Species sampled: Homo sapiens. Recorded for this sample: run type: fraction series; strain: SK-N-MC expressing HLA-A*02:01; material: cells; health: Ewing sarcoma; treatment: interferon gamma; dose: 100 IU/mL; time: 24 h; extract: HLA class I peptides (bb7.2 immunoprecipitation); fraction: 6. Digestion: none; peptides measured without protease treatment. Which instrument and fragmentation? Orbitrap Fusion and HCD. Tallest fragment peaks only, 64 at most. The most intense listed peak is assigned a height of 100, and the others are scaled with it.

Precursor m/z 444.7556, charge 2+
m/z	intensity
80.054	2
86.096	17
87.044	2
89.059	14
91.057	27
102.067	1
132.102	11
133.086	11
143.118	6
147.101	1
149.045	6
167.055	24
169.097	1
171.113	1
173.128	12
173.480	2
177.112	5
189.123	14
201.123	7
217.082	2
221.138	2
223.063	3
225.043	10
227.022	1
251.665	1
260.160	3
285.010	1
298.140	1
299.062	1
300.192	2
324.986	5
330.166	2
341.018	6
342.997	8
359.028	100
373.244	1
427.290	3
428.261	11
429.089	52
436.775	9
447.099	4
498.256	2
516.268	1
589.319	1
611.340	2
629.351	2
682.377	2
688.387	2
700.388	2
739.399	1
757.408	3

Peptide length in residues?
9 amino acid residues.

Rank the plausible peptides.
SIVSELAGL (prob. 0.99)

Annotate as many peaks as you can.
  86.096 Imm-L/I
  189.123 y2
  173.128 a2
  132.102 y1
  201.123 b2
  757.408 b8
  260.160 y3
  700.388 b7
  682.377 b7-H2O
  498.256 b5-H2O
  330.166 int SEL
  611.340 b6-H2O
  629.351 b6
  300.192 b3
  688.387 y7
  373.244 y4
  516.268 b5
  739.399 b8-H2O
  171.113 y2-H2O
  589.319 y6

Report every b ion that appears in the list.
b2, b3, b5, b6, b7 and b8.

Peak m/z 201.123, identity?
m/z 201.123 is b2: the first 2 residues (SI), charge 1+.

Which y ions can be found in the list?
y1, y2, y3, y4, y6 and y7.